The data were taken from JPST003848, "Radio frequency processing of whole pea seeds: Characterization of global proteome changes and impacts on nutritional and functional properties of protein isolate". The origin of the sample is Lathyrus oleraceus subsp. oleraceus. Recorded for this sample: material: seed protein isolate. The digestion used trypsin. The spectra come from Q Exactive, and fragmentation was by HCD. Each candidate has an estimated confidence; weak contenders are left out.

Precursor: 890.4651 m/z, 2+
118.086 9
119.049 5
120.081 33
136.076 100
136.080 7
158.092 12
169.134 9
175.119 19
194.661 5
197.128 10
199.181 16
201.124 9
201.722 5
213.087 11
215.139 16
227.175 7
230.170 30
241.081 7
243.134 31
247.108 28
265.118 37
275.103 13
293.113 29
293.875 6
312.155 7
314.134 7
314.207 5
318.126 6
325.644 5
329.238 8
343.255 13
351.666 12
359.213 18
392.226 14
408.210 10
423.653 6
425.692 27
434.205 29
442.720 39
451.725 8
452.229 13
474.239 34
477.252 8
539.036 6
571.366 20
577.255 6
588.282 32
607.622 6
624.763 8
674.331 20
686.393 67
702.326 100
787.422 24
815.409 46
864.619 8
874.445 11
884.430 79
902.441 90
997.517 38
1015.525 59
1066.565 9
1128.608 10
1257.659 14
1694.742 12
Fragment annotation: y1 (118.086); Imm-Y (136.076); LI-CO internal (199.181); LS internal (201.124); IE-CO internal (215.139); LI internal (227.175); tag ion (230.170); IE internal (243.134); EY-CO internal (265.118); EY-H2O internal (275.103); EY internal (293.113); LSL internal (314.207); b1 (359.213); b2 (474.239); b3 (588.282); a4 (674.331); b4 (702.326); b5 (815.409); a6 (874.445); b6-H2O (884.430); b6 (902.441); b7-H2O (997.517); b7 (1015.525); b8 (1128.608); b9 (1257.659)
Possible peptides:
* [TMT6plex]-EDNNLSLIEYELV (0.99)
Bonds covered: 10 of 12 | Observed mass: 1778.916 Da